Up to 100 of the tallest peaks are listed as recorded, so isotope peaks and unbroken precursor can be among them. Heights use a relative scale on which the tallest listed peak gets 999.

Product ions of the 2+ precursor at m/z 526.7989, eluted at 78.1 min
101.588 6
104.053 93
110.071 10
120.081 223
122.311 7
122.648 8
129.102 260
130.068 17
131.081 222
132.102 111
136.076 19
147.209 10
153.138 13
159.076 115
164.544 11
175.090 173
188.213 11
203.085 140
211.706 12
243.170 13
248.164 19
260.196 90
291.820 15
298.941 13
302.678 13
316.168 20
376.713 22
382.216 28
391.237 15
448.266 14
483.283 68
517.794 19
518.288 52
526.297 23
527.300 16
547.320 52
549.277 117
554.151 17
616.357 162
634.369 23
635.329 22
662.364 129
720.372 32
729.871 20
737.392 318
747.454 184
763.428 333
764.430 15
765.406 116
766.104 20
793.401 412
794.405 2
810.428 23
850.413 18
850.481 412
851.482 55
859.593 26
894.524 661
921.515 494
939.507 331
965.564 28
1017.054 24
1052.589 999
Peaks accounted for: 104.053: imm M, 120.081: imm F, 131.081: a(2), 132.102: y(1), 159.076: b(2), 243.170: y(2)-NH3, 260.196: y(2), 391.237: y(3), 483.283: y(8)++, 517.794: precursor-H2O++, 518.288: precursor-NH3++, 549.277: b(5), 634.369: a(6), 662.364: b(6), 747.454: y(6), 765.406: a(7), 793.401: b(7), 794.405: b(7) M+1, 894.524: y(7), 965.564: y(8), 1052.589: precursor
Proposed sequence: SAFSRIMKL 0.99
Monoisotopic mass: 1051.5848 Da
Precursor mass error: -1.5 ppm
Matched intensity: 53%
Bond coverage: 7 of 8
From protein: Ubiquitin carboxyl-terminal hydrolase 45 (USP45, Q70EL2)
Species: Homo sapiens
Residues the ladder does not order: S4-R5

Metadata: Derived from Homo sapiens. Recorded for this sample: strain: CD4.221 HLA-C*03:03 transfectant; material: B cell line cells; treatment: HIV-1 NL4-3 infection; extract: HLA class I-bound peptides (W6/32 immunoprecipitation). Digestion enzyme: none used. MS/MS acquired on Orbitrap Fusion Lumos.